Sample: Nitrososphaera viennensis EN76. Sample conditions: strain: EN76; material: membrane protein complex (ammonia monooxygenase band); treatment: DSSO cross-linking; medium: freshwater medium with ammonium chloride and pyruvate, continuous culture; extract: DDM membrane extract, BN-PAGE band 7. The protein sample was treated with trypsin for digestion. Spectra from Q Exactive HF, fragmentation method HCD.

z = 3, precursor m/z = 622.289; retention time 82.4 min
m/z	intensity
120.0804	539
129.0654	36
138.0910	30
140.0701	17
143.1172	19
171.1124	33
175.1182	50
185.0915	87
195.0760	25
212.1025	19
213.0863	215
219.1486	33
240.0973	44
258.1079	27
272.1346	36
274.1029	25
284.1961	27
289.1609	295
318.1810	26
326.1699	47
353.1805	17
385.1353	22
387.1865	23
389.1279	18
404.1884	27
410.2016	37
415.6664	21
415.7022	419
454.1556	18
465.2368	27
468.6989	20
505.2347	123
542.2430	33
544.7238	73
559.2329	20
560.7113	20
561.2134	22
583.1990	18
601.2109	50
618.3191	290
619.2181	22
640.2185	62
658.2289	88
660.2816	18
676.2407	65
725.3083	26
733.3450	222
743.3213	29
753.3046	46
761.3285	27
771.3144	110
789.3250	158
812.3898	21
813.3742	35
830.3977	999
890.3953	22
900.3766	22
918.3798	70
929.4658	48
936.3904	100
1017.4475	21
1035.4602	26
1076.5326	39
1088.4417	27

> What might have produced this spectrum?
ETGDN(+0.98)TGIFVPDITDNR 95%

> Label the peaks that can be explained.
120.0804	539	imm. F
129.0654	36	?
138.0910	30	?
140.0701	17	?
143.1172	19	int. GI-CO
171.1124	33	int. GI
175.1182	50	y1+
185.0915	87	?
195.0760	25	?
212.1025	19	?
213.0863	215	b2-H2O+
219.1486	33	?
240.0973	44	?
258.1079	27	?
272.1346	36	y2-NH3+
274.1029	25	int. TGD
284.1961	27	?
289.1609	295	y2+
318.1810	26	int. GIF
326.1699	47	int. PDI
353.1805	17	?
385.1353	22	b4-H2O+
387.1865	23	int. N(+0.98)TGI
389.1279	18	int. TGDN(+0.98)
404.1884	27	y3+
410.2016	37	?
415.6664	21	?
415.7022	419	y7++
454.1556	18	?
465.2368	27	y8++
468.6989	20	?
505.2347	123	y4+
542.2430	33	int. PDITD
544.7238	73	?
559.2329	20	?
560.7113	20	?
561.2134	22	?
583.1990	18	?
601.2109	50	b6-H2O+
618.3191	290	y5+
619.2181	22	b6+
640.2185	62	?
658.2289	88	b7-H2O+
660.2816	18	?
676.2407	65	b7+
725.3083	26	?
733.3450	222	y6+
743.3213	29	?
753.3046	46	?
761.3285	27	a8+
771.3144	110	b8-H2O+
789.3250	158	b8+
812.3898	21	y7-H2O+
813.3742	35	y7-NH3+
830.3977	999	y7+
890.3953	22	?
900.3766	22	?
918.3798	70	b9-H2O+
929.4658	48	y8+
936.3904	100	b9+
1017.4475	21	b10-H2O+
1035.4602	26	b10+
1076.5326	39	y9+
1088.4417	27	?

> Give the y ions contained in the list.
y1, y2, y3, y4, y5, y6, y7, y8 and y9.

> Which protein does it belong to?
Uncharacterized protein (NVIE_016740, A0A060HS03), residues 387 to 403.

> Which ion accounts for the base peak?
The ion y7+ accounts for m/z 830.3977: the last 7 residues (PDITDNR), charge 1+.